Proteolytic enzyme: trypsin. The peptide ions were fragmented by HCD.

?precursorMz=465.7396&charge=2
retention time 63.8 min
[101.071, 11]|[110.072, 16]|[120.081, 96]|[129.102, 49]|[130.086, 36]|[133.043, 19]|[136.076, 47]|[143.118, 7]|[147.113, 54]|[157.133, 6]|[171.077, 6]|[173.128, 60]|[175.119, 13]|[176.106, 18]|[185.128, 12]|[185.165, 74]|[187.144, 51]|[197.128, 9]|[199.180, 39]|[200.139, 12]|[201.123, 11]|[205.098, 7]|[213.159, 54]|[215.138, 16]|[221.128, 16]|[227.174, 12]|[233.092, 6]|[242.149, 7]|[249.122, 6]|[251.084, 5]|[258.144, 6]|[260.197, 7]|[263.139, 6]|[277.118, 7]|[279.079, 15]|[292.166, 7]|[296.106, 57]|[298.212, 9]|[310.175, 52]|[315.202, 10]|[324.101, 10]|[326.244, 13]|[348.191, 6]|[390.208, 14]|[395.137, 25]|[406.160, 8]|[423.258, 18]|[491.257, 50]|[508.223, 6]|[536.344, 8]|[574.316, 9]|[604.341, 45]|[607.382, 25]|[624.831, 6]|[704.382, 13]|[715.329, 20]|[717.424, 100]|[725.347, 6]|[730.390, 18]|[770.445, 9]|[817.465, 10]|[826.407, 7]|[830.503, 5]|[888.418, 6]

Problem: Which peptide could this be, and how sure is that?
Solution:
1. C[+57.0215]YAIIYK, 99%

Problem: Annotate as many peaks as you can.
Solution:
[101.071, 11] none|[110.072, 16] none|[120.081, 96] none|[129.102, 49] y1-H2O|[130.086, 36] y1-NH3|[133.043, 19] a1|[136.076, 47] imm. Y|[143.118, 7] none|[147.113, 54] y1|[157.133, 6] none|[171.077, 6] none|[173.128, 60] none|[175.119, 13] none|[176.106, 18] none|[185.128, 12] none|[185.165, 74] none|[187.144, 51] none|[197.128, 9] none|[199.180, 39] none|[200.139, 12] none|[201.123, 11] none|[205.098, 7] none|[213.159, 54] none|[215.138, 16] none|[221.128, 16] none|[227.174, 12] none|[233.092, 6] none|[242.149, 7] none|[249.122, 6] none|[251.084, 5] none|[258.144, 6] none|[260.197, 7] none|[263.139, 6] none|[277.118, 7] none|[279.079, 15] none|[292.166, 7] y2-H2O|[296.106, 57] a2|[298.212, 9] internal-AII|[310.175, 52] y2|[315.202, 10] none|[324.101, 10] b2|[326.244, 13] none|[348.191, 6] internal-YAI|[390.208, 14] none|[395.137, 25] b3|[406.160, 8] none|[423.258, 18] y3|[491.257, 50] none|[508.223, 6] b4|[536.344, 8] y4|[574.316, 9] none|[604.341, 45] none|[607.382, 25] y5|[624.831, 6] none|[704.382, 13] none|[715.329, 20] none|[717.424, 100] none|[725.347, 6] none|[730.390, 18] none|[770.445, 9] y6|[817.465, 10] none|[826.407, 7] none|[830.503, 5] none|[888.418, 6] none
Probably co-isolated: VILITGASR (2+), giving y1 175.119, b2 213.159, b3 326.244, y4 390.208, y5 491.257, y6 604.341, y7 717.424, y8 830.503